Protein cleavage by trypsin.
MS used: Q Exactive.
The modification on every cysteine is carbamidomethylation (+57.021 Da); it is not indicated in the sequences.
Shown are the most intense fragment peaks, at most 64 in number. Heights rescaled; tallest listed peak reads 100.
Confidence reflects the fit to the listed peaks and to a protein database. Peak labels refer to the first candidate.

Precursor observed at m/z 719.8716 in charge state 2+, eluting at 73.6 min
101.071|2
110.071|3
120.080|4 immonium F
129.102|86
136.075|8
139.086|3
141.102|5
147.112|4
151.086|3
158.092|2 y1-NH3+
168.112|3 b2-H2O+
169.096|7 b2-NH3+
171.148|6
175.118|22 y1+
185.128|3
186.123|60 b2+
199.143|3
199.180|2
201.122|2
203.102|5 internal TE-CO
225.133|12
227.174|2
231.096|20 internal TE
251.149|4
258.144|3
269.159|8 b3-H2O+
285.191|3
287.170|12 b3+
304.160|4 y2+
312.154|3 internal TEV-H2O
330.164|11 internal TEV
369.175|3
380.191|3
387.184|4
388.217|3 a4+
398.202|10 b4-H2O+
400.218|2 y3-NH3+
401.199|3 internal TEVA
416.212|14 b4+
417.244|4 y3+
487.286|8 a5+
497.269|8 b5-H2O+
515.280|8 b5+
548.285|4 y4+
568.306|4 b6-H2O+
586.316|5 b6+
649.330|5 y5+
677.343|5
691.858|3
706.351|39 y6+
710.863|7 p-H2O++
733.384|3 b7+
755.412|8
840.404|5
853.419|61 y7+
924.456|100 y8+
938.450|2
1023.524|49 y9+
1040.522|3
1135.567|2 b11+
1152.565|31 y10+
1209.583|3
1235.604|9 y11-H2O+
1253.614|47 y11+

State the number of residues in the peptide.
Residue count: 13.

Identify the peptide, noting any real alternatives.
* GKTEVAFGTMLER	firm

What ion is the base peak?
m/z 924.456 is identified as y8+, representing the last 8 residues (AFGTMLER), charge 1+.

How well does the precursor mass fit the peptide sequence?
The calculated m/z is 719.8716, so the error is 0.0 ppm.